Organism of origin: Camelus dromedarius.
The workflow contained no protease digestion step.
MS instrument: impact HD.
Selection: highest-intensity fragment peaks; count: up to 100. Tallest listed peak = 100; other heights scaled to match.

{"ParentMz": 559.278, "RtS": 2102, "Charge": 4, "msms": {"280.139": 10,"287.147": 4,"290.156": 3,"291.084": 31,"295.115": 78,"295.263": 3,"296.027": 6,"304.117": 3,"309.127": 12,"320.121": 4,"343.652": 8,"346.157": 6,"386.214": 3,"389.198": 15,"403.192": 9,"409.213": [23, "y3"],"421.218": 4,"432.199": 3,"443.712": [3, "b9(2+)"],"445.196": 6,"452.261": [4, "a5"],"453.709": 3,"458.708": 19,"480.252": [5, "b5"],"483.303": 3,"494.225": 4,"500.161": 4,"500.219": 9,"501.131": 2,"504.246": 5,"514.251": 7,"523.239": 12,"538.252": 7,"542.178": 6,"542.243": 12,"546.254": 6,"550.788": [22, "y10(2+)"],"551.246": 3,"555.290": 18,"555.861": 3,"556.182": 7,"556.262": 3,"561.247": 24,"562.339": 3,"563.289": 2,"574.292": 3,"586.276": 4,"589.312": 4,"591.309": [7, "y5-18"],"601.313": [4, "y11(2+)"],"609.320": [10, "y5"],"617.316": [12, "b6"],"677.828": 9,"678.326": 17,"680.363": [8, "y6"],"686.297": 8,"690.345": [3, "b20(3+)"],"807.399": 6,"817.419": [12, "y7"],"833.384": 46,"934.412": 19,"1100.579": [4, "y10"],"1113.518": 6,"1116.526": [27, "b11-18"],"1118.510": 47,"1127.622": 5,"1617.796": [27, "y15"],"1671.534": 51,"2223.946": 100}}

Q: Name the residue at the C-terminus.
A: It is phenylalanine (F).

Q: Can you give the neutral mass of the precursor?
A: Take the m/z, subtract 1.00728, multiply what remains by 4, and you get 2233.083 Da.

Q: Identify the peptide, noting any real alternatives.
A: TVAAHHPGDFTPSVHASLDKF
Confidence: very high

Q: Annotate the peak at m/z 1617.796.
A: For m/z 1617.796, the assignment is y15: the last 15 residues (PGDFTPSVHASLDKF), charge 1+.